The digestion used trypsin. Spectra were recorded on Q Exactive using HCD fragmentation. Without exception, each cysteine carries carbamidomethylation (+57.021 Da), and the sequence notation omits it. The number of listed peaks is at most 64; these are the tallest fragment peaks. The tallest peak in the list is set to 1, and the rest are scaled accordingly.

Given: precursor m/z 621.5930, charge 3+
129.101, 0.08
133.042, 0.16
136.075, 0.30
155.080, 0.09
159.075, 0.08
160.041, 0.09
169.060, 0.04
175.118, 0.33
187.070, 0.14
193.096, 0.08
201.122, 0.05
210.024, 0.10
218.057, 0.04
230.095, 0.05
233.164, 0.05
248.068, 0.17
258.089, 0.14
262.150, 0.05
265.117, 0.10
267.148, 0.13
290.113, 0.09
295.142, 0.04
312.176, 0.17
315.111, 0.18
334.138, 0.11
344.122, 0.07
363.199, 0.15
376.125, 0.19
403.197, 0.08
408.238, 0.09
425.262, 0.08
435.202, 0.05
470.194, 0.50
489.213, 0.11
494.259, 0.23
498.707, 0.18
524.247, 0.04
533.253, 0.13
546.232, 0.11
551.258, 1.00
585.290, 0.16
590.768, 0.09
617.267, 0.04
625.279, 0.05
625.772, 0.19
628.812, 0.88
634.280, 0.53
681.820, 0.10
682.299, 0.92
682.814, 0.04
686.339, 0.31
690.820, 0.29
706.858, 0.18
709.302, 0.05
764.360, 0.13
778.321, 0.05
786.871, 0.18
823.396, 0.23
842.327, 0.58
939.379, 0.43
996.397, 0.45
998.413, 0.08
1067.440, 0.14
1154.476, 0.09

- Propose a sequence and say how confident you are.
  SCQLGYSAGPCMGMTSR, probability 99%

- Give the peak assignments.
  175.118: y1
262.150: y2
363.199: y3
551.258: y5
682.299: y6
842.327: y7
939.379: y8
470.194: y8 2+
996.397: y9
498.707: y9 2+
1067.440: y10
1154.476: y11
248.068: b2
376.125: b3
489.213: b4
546.232: b5
709.302: b6
533.253: y5-H2O
778.321: b7-H2O
155.080: int(GP)
159.075: int(SA)
230.095: int(PC-CO)
258.089: int(PC)
315.111: int(GPC)
133.042: imm C(cam)
136.075: imm Y

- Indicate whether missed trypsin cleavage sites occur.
  No, none.

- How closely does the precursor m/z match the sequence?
  The deviation from the calculated m/z of 621.5933 is -0.4 ppm.

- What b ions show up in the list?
  b2, b3, b4, b5 and b6.

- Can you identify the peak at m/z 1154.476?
  Ion y11 is the peak at m/z 1154.476: the last 11 residues (SAGPCMGMTSR), charge 1+.